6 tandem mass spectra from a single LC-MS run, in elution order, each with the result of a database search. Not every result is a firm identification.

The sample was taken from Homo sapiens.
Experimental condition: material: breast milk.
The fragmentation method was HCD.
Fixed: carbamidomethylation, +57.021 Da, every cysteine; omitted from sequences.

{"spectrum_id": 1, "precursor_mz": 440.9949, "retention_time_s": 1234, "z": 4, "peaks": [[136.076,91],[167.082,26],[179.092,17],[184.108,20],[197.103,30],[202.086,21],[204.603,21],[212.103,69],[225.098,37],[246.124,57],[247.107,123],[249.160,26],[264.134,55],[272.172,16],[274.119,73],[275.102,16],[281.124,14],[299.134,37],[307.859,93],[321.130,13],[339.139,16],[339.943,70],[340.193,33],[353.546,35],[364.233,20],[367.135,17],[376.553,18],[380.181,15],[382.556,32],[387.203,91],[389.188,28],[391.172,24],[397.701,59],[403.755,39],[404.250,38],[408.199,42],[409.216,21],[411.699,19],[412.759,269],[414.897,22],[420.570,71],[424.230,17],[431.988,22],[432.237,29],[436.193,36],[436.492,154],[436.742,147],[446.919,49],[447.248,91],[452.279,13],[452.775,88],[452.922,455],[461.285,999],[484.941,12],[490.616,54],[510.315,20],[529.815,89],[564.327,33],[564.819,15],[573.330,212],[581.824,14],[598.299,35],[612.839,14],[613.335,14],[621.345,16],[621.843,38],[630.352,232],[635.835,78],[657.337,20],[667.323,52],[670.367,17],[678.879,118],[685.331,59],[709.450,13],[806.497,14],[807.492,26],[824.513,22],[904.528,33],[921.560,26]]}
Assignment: QYLPNSHPPTVVRRP
Posterior probability: 99%
Protein's organism: Homo sapiens
Peak annotations: 272.17 -> y2; 364.23 -> y6++; 824.51 -> y7; 412.76 -> y7++; 921.56 -> y8; 461.29 -> y8++; 307.86 -> y8+++; 529.82 -> y9++; 353.55 -> y9+++; 573.33 -> y10++; 382.56 -> y10+++; 630.35 -> y11++; 420.57 -> y11+++; 678.88 -> y12++; 452.92 -> y12+++; 339.94 -> y12++++; 490.62 -> y13+++; 510.32 -> y4-NH3; 709.45 -> y6-H2O; 806.50 -> y7-H2O; 403.76 -> y7-H2O++; 404.25 -> y7-NH3++; 452.28 -> y8-H2O++; 452.78 -> y8-NH3++; 564.33 -> y10-H2O++; 564.82 -> y10-NH3++; 621.35 -> y11-H2O++; 621.84 -> y11-NH3++; 670.37 -> y12-NH3++; 274.12 -> b2-H2O; 275.10 -> b2-NH3; 387.20 -> b3-H2O; 598.30 -> b5-H2O; 685.33 -> b6-H2O; 411.70 -> b7-H2O++; 264.13 -> a2; 436.49 -> precursor-H2O++++; 436.74 -> precursor-NH3++++; 184.11 -> internal-PN-CO; 197.10 -> internal-SH-CO; 212.10 -> internal-PN; 225.10 -> internal-SH; 281.12 -> internal-PNS-H2O; 299.13 -> internal-PNS; 321.13 -> internal-NSH-H2O; 339.14 -> internal-NSH; 436.19 -> internal-PNSH; 136.08 -> immonium Y; 340.19 -> y12++++ 13C

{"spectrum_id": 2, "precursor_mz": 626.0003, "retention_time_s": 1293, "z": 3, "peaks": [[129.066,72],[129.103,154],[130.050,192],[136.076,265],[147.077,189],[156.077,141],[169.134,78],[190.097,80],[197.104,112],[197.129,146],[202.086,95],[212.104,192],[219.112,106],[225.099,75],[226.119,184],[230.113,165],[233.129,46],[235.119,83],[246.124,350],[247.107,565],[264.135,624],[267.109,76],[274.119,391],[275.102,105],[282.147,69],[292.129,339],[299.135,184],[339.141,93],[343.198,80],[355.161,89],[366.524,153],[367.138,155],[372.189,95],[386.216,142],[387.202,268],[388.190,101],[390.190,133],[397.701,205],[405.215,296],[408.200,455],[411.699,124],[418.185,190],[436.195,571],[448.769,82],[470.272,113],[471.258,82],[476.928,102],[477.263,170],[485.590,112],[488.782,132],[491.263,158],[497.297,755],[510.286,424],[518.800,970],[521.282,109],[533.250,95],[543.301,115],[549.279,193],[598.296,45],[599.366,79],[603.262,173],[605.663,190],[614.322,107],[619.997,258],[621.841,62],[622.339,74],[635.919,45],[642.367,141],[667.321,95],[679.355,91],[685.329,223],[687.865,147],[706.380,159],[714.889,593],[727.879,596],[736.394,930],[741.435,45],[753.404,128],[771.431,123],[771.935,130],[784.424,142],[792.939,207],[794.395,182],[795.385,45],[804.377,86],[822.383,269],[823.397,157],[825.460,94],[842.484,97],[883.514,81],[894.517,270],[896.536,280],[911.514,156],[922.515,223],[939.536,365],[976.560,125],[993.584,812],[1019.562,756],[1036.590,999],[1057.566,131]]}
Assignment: QYLPNSHPPTVVRRPN(+0.98)
Posterior probability: 60%
Other possibilities: QYLPNSHPPTVVR(+0.98)RPN (35%)
Protein's organism: Homo sapiens
Peak annotations (best match): 387.20 -> y3; 543.30 -> y4; 642.37 -> y5; 741.44 -> y6; 842.48 -> y7; 939.54 -> y8; 470.27 -> y8++; 1036.59 -> y9; 518.80 -> y9++; 687.87 -> y12++; 736.39 -> y13++; 491.26 -> y13+++; 792.94 -> y14++; 292.13 -> b2; 405.22 -> b3; 825.46 -> y7-NH3; 922.52 -> y8-NH3; 1019.56 -> y9-NH3; 510.29 -> y9-NH3++; 621.84 -> y11-H2O++; 622.34 -> y11-NH3++; 679.36 -> y12-NH3++; 727.88 -> y13-NH3++; 784.42 -> y14-NH3++; 274.12 -> b2-H2O; 275.10 -> b2-NH3; 388.19 -> b3-NH3; 598.30 -> b5-H2O; 685.33 -> b6-H2O; 822.38 -> b7-H2O; 411.70 -> b7-H2O++; 264.14 -> a2; 620.00 -> precursor-H2O+++; 197.10 -> internal-SH-CO; 212.10 -> internal-PN; 225.10 -> internal-SH; 235.12 -> internal-HP; 299.14 -> internal-PNS; 339.14 -> internal-NSH; 436.20 -> internal-PNSH; 533.25 -> internal-PNSHP; 136.08 -> immonium Y

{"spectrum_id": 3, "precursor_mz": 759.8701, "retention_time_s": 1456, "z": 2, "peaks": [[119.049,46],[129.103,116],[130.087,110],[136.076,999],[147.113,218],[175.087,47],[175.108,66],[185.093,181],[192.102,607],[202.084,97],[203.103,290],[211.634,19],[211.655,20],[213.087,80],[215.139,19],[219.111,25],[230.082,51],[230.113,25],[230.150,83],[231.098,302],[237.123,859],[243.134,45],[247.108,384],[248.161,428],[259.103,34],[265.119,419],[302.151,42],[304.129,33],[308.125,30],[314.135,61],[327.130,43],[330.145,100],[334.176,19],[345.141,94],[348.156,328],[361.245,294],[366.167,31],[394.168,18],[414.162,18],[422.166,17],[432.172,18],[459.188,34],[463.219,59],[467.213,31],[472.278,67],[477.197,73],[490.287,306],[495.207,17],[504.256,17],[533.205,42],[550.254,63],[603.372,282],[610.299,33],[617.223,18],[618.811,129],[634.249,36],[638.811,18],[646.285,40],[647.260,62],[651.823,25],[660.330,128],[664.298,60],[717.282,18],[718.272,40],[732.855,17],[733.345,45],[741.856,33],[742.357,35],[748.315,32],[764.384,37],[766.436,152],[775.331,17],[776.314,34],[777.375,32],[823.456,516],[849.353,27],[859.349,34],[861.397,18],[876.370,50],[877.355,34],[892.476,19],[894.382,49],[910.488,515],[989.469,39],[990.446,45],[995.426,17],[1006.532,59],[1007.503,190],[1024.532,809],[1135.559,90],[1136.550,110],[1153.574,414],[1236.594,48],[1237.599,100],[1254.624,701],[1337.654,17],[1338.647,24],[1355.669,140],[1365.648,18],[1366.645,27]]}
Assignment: YTTENSGYLEITK
Posterior probability: 99%
Protein's organism: Homo sapiens
Peak annotations: 147.11 -> y1; 248.16 -> y2; 361.25 -> y3; 490.29 -> y4; 603.37 -> y5; 766.44 -> y6; 823.46 -> y7; 910.49 -> y8; 1024.53 -> y9; 1153.57 -> y10; 1254.62 -> y11; 1355.67 -> y12; 265.12 -> b2; 366.17 -> b3; 495.21 -> b4; 129.10 -> y1-H2O; 130.09 -> y1-NH3; 230.15 -> y2-H2O; 472.28 -> y4-H2O; 892.48 -> y8-H2O; 1007.50 -> y9-NH3; 504.26 -> y9-NH3++; 1135.56 -> y10-H2O; 1136.55 -> y10-NH3; 1237.60 -> y11-NH3; 618.81 -> y11-H2O++; 1337.65 -> y12-H2O; 1338.65 -> y12-NH3; 247.11 -> b2-H2O; 348.16 -> b3-H2O; 477.20 -> b4-H2O; 237.12 -> a2; 467.21 -> a4; 175.11 -> internal-TT-CO; 185.09 -> internal-TT-H2O; 202.08 -> internal-NS; 203.10 -> internal-TT; 213.09 -> internal-TE-H2O; 215.14 -> internal-IT; 231.10 -> internal-TE; 243.13 -> internal-LE; 259.10 -> internal-NSG; 308.13 -> internal-SGY; 327.13 -> internal-TEN-H2O; 334.18 -> internal-GYL; 345.14 -> internal-TEN; 422.17 -> internal-NSGY; 432.17 -> internal-TENS; 463.22 -> internal-GYLE; 136.08 -> immonium Y

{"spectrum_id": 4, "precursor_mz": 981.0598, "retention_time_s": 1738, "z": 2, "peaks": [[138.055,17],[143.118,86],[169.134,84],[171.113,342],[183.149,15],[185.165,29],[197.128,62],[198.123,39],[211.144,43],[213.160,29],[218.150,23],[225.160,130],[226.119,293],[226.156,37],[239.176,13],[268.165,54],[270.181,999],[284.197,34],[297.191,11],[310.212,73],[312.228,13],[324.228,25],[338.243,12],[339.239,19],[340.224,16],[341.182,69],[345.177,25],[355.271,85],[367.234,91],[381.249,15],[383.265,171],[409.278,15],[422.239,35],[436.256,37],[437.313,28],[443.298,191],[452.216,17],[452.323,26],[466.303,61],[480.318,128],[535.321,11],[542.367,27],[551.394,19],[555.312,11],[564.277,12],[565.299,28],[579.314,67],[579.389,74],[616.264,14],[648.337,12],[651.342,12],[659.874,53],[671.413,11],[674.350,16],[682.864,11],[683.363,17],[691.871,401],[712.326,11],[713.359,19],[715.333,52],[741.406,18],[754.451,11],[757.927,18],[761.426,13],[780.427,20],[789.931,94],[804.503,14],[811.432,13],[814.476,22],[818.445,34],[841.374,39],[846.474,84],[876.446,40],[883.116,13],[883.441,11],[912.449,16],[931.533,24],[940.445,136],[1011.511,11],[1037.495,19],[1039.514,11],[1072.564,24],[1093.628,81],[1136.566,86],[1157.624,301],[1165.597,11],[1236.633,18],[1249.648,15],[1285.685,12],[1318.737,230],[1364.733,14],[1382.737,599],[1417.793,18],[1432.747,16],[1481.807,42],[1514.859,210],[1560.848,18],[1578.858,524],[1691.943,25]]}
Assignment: AVVLPVPQPEIM(+15.99)EVPKAK
Posterior probability: 99%
Protein's organism: Homo sapiens
Peak annotations: 218.15 -> y2; 443.30 -> y4; 542.37 -> y5; 671.41 -> y6; 818.45 -> y7; 931.53 -> y8; 1157.62 -> y10; 579.31 -> y10++; 1285.69 -> y11; 1382.74 -> y12; 691.87 -> y12++; 1481.81 -> y13; 741.41 -> y13++; 1578.86 -> y14; 789.93 -> y14++; 1691.94 -> y15; 846.47 -> y15++; 171.11 -> b2; 270.18 -> b3; 383.27 -> b4; 480.32 -> b5; 579.39 -> b6; 804.50 -> b8; 754.45 -> y7-CH4SO; 1093.63 -> y10-CH4SO; 1318.74 -> y12-CH4SO; 1364.73 -> y12-H2O; 659.87 -> y12-CH4SO++; 682.86 -> y12-H2O++; 683.36 -> y12-NH3++; 1514.86 -> y14-CH4SO; 1560.85 -> y14-H2O; 814.48 -> y15-CH4SO++; 143.12 -> a2; 355.27 -> a4; 452.32 -> a5; 551.39 -> a6; 169.13 -> internal-PV-CO; 183.15 -> internal-LP-CO; 185.17 -> internal-VL-CO; 197.13 -> internal-PV; 198.12 -> internal-PQ-CO; 211.14 -> internal-LP; 213.16 -> internal-VL; 226.12 -> internal-PQ; 226.16 -> internal-PK; 297.19 -> internal-PKA; 310.21 -> internal-VLP; 312.23 -> internal-VVL; 409.28 -> internal-VVLP; 422.24 -> internal-PVPQ; 452.22 -> internal-PQPE; 565.30 -> internal-PQPEI; 616.26 -> internal-PEIM(+15.99)E; 648.34 -> internal-PVPQPE; 715.33 -> internal-PEIM(+15.99)EV

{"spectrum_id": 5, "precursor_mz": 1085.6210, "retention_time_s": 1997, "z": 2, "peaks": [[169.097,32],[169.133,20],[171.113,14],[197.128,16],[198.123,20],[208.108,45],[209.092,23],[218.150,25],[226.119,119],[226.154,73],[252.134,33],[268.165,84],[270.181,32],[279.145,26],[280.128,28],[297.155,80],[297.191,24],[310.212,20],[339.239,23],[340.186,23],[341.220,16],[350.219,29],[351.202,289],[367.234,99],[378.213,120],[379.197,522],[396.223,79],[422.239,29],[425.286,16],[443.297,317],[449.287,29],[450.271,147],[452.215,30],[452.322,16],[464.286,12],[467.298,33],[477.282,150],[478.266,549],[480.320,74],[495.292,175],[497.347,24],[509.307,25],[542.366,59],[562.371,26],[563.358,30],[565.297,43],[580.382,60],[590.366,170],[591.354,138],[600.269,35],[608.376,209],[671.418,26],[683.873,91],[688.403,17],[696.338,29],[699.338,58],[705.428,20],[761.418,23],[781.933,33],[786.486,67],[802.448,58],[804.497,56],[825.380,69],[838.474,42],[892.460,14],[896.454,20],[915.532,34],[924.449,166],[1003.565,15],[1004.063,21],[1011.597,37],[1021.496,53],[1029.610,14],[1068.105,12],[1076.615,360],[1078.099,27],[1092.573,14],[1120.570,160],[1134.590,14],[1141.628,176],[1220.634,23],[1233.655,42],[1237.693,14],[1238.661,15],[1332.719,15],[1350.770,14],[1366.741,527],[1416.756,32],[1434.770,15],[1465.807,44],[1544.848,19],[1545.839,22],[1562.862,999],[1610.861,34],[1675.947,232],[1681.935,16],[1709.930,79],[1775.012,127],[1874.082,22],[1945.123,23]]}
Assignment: QPAVVLPVPQPEIMEVPKAK
Posterior probability: 99%
Protein's organism: Homo sapiens
Peak annotations: 218.15 -> y2; 443.30 -> y4; 542.37 -> y5; 802.45 -> y7; 915.53 -> y8; 1141.63 -> y10; 1366.74 -> y12; 683.87 -> y12++; 1465.81 -> y13; 1562.86 -> y14; 781.93 -> y14++; 1675.95 -> y15; 838.47 -> y15++; 1775.01 -> y16; 1874.08 -> y17; 1945.12 -> y18; 226.12 -> b2; 297.16 -> b3; 396.22 -> b4; 495.29 -> b5; 608.38 -> b6; 705.43 -> b7; 804.50 -> b8; 1029.61 -> b10; 425.29 -> y4-H2O; 1544.85 -> y14-H2O; 1545.84 -> y14-NH3; 208.11 -> b2-H2O; 209.09 -> b2-NH3; 279.15 -> b3-H2O; 280.13 -> b3-NH3; 378.21 -> b4-H2O; 379.20 -> b4-NH3; 477.28 -> b5-H2O; 478.27 -> b5-NH3; 590.37 -> b6-H2O; 591.35 -> b6-NH3; 688.40 -> b7-NH3; 786.49 -> b8-H2O; 1011.60 -> b10-H2O; 1237.69 -> b12-H2O; 1350.77 -> b13-H2O; 1610.86 -> b15-H2O; 1709.93 -> b16-H2O; 1003.57 -> b19-H2O++; 198.12 -> a2; 467.30 -> a5; 580.38 -> a6; 1076.62 -> precursor-H2O++; 169.10 -> internal-PA; 169.13 -> internal-PV-CO; 171.11 -> internal-AV; 197.13 -> internal-PV; 226.15 -> internal-PK; 268.17 -> internal-PAV; 270.18 -> internal-AVV; 297.19 -> internal-PKA; 310.21 -> internal-VLP; 340.19 -> internal-PEI; 367.23 -> internal-PAVV; 422.24 -> internal-PVPQ; 452.22 -> internal-PQPE; 480.32 -> internal-PAVVL; 565.30 -> internal-PQPEI; 600.27 -> internal-PEIME; 696.34 -> internal-PQPEIM; 699.34 -> internal-PEIMEV; 1004.06 -> b19-H2O++ 13C

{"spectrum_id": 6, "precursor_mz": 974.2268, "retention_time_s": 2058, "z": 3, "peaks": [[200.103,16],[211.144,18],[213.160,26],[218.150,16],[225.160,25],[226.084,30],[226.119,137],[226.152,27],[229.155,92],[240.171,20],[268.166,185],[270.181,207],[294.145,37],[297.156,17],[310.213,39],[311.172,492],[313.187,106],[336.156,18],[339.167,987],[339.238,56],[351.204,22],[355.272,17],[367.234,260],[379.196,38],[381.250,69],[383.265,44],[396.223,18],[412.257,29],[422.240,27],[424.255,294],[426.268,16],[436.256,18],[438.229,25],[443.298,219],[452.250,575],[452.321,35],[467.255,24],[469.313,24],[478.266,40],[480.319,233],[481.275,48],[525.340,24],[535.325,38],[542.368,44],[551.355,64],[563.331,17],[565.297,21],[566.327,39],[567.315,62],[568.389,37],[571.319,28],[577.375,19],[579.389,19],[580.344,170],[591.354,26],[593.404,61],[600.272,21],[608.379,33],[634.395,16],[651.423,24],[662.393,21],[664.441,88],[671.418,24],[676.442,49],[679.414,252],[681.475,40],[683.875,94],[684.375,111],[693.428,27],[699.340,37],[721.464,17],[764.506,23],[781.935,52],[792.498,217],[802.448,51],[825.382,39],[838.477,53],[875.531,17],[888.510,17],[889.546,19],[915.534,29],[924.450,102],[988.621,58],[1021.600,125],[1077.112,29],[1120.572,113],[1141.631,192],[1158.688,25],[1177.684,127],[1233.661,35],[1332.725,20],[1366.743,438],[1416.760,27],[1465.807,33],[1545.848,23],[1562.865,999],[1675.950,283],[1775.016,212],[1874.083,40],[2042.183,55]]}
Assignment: Q(+0.98)NILPLAQPAVVLPVPQPEIMEVPKAK
Posterior probability: 95%
Protein's organism: Homo sapiens
Peak annotations: 218.15 -> y2; 443.30 -> y4; 542.37 -> y5; 802.45 -> y7; 915.53 -> y8; 1141.63 -> y10; 571.32 -> y10++; 1366.74 -> y12; 683.88 -> y12++; 1465.81 -> y13; 1562.87 -> y14; 781.94 -> y14++; 1675.95 -> y15; 838.48 -> y15++; 1775.02 -> y16; 1874.08 -> y17; 2042.18 -> y19; 1021.60 -> y19++; 1177.68 -> y22++; 567.32 -> b5; 426.27 -> y4-NH3; 525.34 -> y5-NH3; 1545.85 -> y14-NH3; 1077.11 -> y20-NH3++; 226.08 -> b2-H2O; 339.17 -> b3-H2O; 452.25 -> b4-H2O; 662.39 -> b6-H2O; 200.10 -> internal-AQ; 211.14 -> internal-LP; 213.16 -> internal-VL; 226.12 -> internal-QP; 268.17 -> internal-PAV; 270.18 -> internal-AVV; 297.16 -> internal-AQP; 310.21 -> internal-VLP; 313.19 -> internal-LAQ; 367.23 -> internal-PAVV; 383.27 -> internal-AVVL; 396.22 -> internal-QPAV; 422.24 -> internal-PVPQ; 480.32 -> internal-PAVVL; 565.30 -> internal-PQPEI; 577.38 -> internal-PAVVLP; 600.27 -> internal-PEIME; 699.34 -> internal-PEIMEV; 684.38 -> y12++ 13C